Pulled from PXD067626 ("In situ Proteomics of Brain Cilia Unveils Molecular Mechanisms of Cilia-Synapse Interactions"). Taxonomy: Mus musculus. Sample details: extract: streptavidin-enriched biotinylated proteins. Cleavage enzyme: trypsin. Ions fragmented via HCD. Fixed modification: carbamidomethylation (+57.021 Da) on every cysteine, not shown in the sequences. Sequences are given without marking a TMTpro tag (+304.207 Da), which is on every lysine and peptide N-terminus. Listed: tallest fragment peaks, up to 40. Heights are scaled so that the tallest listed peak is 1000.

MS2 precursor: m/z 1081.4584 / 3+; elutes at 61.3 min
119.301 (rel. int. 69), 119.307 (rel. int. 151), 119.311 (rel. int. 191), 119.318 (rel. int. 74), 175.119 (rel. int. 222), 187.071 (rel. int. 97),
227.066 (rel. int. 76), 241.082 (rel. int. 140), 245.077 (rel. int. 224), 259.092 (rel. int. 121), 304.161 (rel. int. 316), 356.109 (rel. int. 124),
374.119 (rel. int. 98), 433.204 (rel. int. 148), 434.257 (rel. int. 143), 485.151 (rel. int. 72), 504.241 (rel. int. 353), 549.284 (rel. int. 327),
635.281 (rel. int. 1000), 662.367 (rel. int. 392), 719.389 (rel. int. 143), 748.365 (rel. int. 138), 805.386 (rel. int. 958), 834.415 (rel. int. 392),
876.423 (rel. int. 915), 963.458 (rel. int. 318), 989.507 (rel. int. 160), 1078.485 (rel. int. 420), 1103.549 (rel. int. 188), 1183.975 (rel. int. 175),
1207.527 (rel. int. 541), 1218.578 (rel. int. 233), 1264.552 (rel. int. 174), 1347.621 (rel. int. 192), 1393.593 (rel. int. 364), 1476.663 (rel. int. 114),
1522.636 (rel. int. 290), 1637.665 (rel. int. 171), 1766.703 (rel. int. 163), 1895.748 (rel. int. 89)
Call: EDIGDEDEGEEDEEEDNLAGIMAEER, probability 99%
Chemical formula: C123[13C]7H201N31[15N]2O61S; Calculated mass: 3241.3537 Da; Bonds covered: 25 of 25; Source protein: Thioredoxin-related transmembrane protein 4 (Tmx4, Q8C0L0); Protein positions: 264-289; Protein's organism: Mus musculus; Precursor neutral mass: 3241.353 Da
Assigned peaks: 175.119 [y1] | 187.071 [internal EG] | 227.066 [internal DE-H2O] | 241.082 [internal EE-H2O] | 245.077 [internal DE] | 259.092 [internal EE] | 304.161 [y2] | 356.109 [internal EDE-H2O] | 374.119 [internal EDE] | 433.204 [y3] | 434.257 [b1] | 504.241 [y4] | 549.284 [b2] | 635.281 [y5] | 662.367 [b3] | 719.389 [b4] | 748.365 [y6] | 805.386 [y7] | 834.415 [b5] | 876.423 [y8] | 963.458 [b6] | 989.507 [y9] | 1078.485 [b7] | 1103.549 [y10] | 1207.527 [b8] | 1218.578 [y11] | 1264.552 [b9] | 1347.621 [y12] | 1393.593 [b10] | 1476.663 [y13] | 1522.636 [b11] | 1637.665 [b12] | 1766.703 [b13] | 1895.748 [b14]